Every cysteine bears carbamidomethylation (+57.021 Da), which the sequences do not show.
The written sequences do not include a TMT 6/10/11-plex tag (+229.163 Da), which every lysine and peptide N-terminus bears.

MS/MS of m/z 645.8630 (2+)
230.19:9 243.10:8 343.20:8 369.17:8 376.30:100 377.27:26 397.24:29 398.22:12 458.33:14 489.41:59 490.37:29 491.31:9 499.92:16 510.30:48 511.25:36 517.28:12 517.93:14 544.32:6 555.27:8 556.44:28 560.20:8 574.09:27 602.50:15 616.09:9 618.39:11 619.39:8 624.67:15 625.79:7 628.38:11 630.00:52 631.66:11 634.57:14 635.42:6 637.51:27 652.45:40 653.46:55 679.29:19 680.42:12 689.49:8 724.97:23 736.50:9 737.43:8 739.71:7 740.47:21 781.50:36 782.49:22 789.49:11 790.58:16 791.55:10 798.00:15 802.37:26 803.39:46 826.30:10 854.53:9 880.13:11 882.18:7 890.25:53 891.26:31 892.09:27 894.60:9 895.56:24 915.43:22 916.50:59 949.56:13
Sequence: PCGEELK
Reliability: 60%
Alternative assignments: anything else, probability 40%
Annotated peaks: 376.30 (y1) | 489.41 (y2) | 618.39 (y3) | 544.32 (b3) | 802.37 (b5) | 915.43 (b6) | 377.27 (y1 iso1)

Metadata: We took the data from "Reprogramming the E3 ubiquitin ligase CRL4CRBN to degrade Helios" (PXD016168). This one is from Homo sapiens. Sample details: run type: fraction series; strain: Jurkat; material: cells; health: T-cell acute lymphoblastic leukemia cell line; time: 4 hours; tmt channels: vehicle (DMSO) x3, ALV1 1 µM, ALV2 1 µM; fraction: 7. Digested with trypsin. Fragment spectra were generated by CID and measured on Orbitrap Fusion Lumos. Fragment tolerance: 0.5 m/z.